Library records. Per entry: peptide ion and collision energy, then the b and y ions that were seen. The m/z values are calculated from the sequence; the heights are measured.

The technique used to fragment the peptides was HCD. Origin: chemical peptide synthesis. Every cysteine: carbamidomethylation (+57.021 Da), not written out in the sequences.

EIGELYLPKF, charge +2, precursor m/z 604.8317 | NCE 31
```
166.086 : 3 (y1)
243.134 : 14 (b2)
294.181 : 15 (y2)
300.155 : 19 (b3)
390.736 : 2 (y6++)
391.234 : 100 (y3)
429.198 : 3 (b4)
504.318 : 19 (y4)
667.381 : 13 (y5)
705.345 : 1 (b6)
780.465 : 11 (y6)
909.508 : 2 (y7)
966.529 : 23 (y8)
```

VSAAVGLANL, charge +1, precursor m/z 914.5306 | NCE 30
```
187.108 : 4 (b2)
246.145 : 25 (y2)
258.145 : 13 (b3)
317.182 : 15 (y3)
329.182 : 100 (b4)
428.250 : 30 (b5)
430.266 : 4 (y4)
485.272 : 27 (b6)
487.287 : 9 (y5)
586.356 : 13 (y6)
598.356 : 24 (b7)
657.393 : 3 (y7)
669.393 : 12 (b8)
783.436 : 8 (b9)
```

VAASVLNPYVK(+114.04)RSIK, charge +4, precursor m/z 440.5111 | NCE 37
```
147.113 : 25 (y1)
171.113 : 39 (b2)
242.150 : 20 (b3)
260.197 : 8 (y2)
282.184 : 5 (y6+++)
329.182 : 26 (b4)
347.229 : 6 (y3)
368.889 : 10 (y8+++)
422.772 : 15 (y6++)
428.250 : 10 (b5)
503.330 : 12 (y4)
504.303 : 26 (y7++)
552.830 : 100 (y8++)
609.851 : 12 (y9++)
745.468 : 32 (y5)
844.536 : 47 (y6)
1007.600 : 40 (y7)
1104.652 : 27 (y8)
```

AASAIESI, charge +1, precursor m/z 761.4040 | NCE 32
```
132.102 : 9 (y1)
143.081 : 14 (b2)
219.134 : 22 (y2)
230.114 : 35 (b3)
301.151 : 100 (b4)
348.177 : 6 (y3)
414.235 : 30 (b5)
543.277 : 9 (b6)
630.309 : 7 (b7)
```

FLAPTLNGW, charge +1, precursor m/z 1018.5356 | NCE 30
```
205.097 : 18 (y1)
261.160 : 62 (b2)
262.119 : 29 (y2)
332.197 : 38 (b3)
376.162 : 17 (y3)
489.246 : 22 (y4)
530.297 : 17 (b5)
687.346 : 100 (y6)
758.383 : 31 (y7)
```

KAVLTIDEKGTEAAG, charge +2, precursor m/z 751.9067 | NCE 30
```
147.076 : 14 (y2)
200.139 : 31 (b2)
218.114 : 10 (y3)
299.208 : 81 (b3)
347.156 : 6 (y4)
412.292 : 100 (b4)
513.340 : 43 (b5)
578.832 : 4 (b11++)
626.424 : 38 (b6)
633.320 : 25 (y7)
643.354 : 31 (b12++)
678.872 : 45 (b13++)
714.391 : 47 (b14++)
741.451 : 35 (b7)
762.363 : 35 (y8)
870.493 : 23 (b8)
877.390 : 47 (y9)
990.474 : 45 (y10)
998.588 : 12 (b9)
1055.609 : 8 (b10)
1091.521 : 81 (y11)
1156.657 : 8 (b11)
1204.606 : 57 (y12)
1285.700 : 8 (b12)
1303.674 : 32 (y13)
1374.711 : 14 (y14)
```

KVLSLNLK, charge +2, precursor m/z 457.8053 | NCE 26
```
147.113 : 10 (y1)
228.171 : 9 (b2)
260.197 : 4 (y2)
341.255 : 4 (b3)
374.240 : 5 (y3)
487.324 : 5 (y4)
574.356 : 23 (y5)
655.414 : 4 (b6)
687.440 : 100 (y6)
768.498 : 5 (b7)
786.508 : 52 (y7)
```

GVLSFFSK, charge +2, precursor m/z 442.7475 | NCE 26
```
147.113 : 3 (y1)
157.097 : 34 (b2)
234.145 : 15 (y2)
270.181 : 6 (b3)
357.213 : 1 (b4)
364.703 : 10 (y6++)
381.213 : 14 (y3)
528.282 : 20 (y4)
615.314 : 68 (y5)
728.398 : 100 (y6)
```

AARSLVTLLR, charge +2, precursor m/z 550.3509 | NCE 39
```
143.081 : 19 (b2)
175.119 : 100 (y1)
288.203 : 7 (y2)
299.183 : 20 (b3)
350.211 : 6 (b7++)
386.215 : 4 (b4)
401.287 : 4 (y3)
479.314 : 5 (y8++)
499.299 : 6 (b5)
502.335 : 27 (y4)
598.367 : 17 (b6)
601.403 : 29 (y5)
699.415 : 32 (b7)
714.487 : 16 (y6)
801.519 : 58 (y7)
812.499 : 38 (b8)
925.583 : 15 (b9)
```

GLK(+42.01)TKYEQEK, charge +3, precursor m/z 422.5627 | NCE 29
```
147.113 : 10 (y1)
171.113 : 10 (b2)
276.155 : 5 (y2)
341.218 : 6 (b3)
348.664 : 1 (y5++)
404.214 : 6 (y3)
412.711 : 6 (y6++)
442.266 : 1 (b4)
463.235 : 17 (y7++)
533.257 : 9 (y4)
548.288 : 100 (y8++)
604.830 : 3 (y9++)
696.320 : 30 (y5)
824.415 : 12 (y6)
925.463 : 9 (y7)
```

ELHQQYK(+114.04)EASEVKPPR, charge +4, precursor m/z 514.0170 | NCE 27
```
175.119 : 4 (y1)
185.116 : 5 (y3++)
249.163 : 4 (y4++)
272.172 : 5 (y2)
298.698 : 27 (y5++)
369.224 : 77 (y3)
380.193 : 8 (b3)
406.735 : 9 (y7++)
418.898 : 10 (y10+++)
442.253 : 27 (y8++)
473.253 : 20 (y11+++)
497.319 : 12 (y4)
506.775 : 100 (y9++)
508.251 : 14 (b4)
521.259 : 6 (b7++)
558.625 : 6 (y13+++)
596.388 : 6 (y5)
604.311 : 49 (y14+++)
621.299 : 4 (b9++)
627.844 : 34 (y10++)
636.310 : 16 (b5)
642.006 : 10 (y15+++)
709.375 : 16 (y11++)
729.336 : 5 (b11++)
799.373 : 16 (b6)
```

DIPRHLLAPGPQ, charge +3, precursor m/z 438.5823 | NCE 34
```
147.076 : 28 (y1)
229.118 : 10 (b2)
244.129 : 47 (y2)
301.151 : 5 (y3)
310.169 : 9 (b5++)
366.711 : 49 (b6++)
398.203 : 9 (y4)
423.253 : 58 (b7++)
458.772 : 100 (b8++)
469.241 : 2 (y5)
482.272 : 5 (b4)
507.298 : 6 (b9++)
535.809 : 50 (b10++)
619.331 : 32 (b5)
732.415 : 20 (b6)
845.499 : 25 (b7)
916.536 : 39 (b8)
1070.611 : 3 (b10)
```

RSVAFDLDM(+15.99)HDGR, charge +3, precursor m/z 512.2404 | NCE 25
```
175.119 : 3 (y1)
232.140 : 36 (y2)
242.617 : 12 (y4++)
281.161 : 1 (b5++)
316.134 : 58 (y5++)
338.674 : 3 (b6++)
343.209 : 4 (b3)
347.167 : 21 (y3)
373.648 : 19 (y6++)
395.216 : 3 (b7++)
414.246 : 21 (b4)
430.190 : 82 (y7++)
452.730 : 4 (b8++)
484.226 : 33 (y4)
487.703 : 6 (y8++)
526.247 : 3 (b9++)
561.238 : 1 (y9++)
561.314 : 16 (b5)
594.777 : 4 (b10++)
596.756 : 1 (y10++)
631.262 : 12 (y5)
652.290 : 40 (b11++)
676.341 : 100 (b6)
680.801 : 1 (b12++)
689.806 : 4 (y12++)
746.289 : 19 (y6)
789.425 : 10 (b7)
859.373 : 3 (y7)
904.452 : 39 (b8)
974.400 : 3 (y8)
1051.488 : 6 (b9)
```

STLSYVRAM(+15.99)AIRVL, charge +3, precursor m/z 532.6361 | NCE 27
```
132.102 : 1 (y1)
189.087 : 17 (b2)
302.171 : 2 (b3)
389.203 : 2 (b4)
473.287 : 4 (y8++)
522.821 : 14 (y9++)
604.353 : 33 (y10++)
647.869 : 100 (y11++)
704.411 : 78 (y12++)
754.935 : 2 (y13++)
```